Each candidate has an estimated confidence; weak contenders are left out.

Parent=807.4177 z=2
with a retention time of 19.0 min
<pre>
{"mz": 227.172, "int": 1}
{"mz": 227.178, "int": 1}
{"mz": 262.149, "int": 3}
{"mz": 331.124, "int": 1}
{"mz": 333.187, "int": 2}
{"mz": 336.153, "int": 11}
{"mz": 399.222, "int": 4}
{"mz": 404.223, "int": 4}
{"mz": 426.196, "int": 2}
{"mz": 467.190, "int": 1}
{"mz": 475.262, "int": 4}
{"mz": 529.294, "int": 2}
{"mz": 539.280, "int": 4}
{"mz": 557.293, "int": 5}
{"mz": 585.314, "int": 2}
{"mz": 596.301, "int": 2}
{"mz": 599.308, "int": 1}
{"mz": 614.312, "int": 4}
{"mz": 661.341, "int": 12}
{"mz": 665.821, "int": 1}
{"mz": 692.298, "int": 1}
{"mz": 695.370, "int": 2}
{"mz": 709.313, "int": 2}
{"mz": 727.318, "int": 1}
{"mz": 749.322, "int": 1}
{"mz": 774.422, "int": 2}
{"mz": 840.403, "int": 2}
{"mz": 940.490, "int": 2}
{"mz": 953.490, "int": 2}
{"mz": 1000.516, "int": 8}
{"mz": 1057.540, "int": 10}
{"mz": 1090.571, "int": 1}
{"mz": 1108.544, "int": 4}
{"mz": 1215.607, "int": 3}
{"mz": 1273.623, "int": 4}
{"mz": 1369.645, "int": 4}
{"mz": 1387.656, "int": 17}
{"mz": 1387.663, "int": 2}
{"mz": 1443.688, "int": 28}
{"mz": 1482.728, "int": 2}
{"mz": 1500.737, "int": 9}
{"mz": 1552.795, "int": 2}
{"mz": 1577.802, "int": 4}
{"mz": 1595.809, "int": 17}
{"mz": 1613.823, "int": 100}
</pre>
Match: IIGDGTGPEIWAAASR, 99%
Backbone bonds with an ion: 12 of 15 | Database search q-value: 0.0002 | From protein: Isocitrate dehydrogenase [NADP] (Amuc_1880, B2UN83) | Protein's organism: Akkermansia muciniphila | Peptide ends: one end was not made by the enzyme
Peak identities:
y2: 262.149
internal-GDGT: 331.124
y3: 333.187
b4: 399.222
y4: 404.223
y5: 475.262
a6: 529.294
b6-H2O: 539.280
b6: 557.293
b7-H2O: 596.301
y12-H2O++: 599.308
b7: 614.312
y6: 661.341
y13++: 665.821
y7: 774.422
b9: 840.403
b10: 953.490
y9: 1000.516
y10: 1057.540
y12: 1215.607
y14-H2O: 1369.645
y14: 1387.663
y15-H2O: 1482.728
y15: 1500.737
prec: 1613.823

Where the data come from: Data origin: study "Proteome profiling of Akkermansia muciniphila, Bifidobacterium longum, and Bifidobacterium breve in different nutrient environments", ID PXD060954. Organism: Akkermansia muciniphila ATCC BAA-835. Conditions of this sample: strain: ATCC BAA-835; treatment: monoculture; medium: BHI base medium; material: cell pellet; time: 24 h. Peptides were generated by digestion with trypsin. MS used: timsTOF Pro.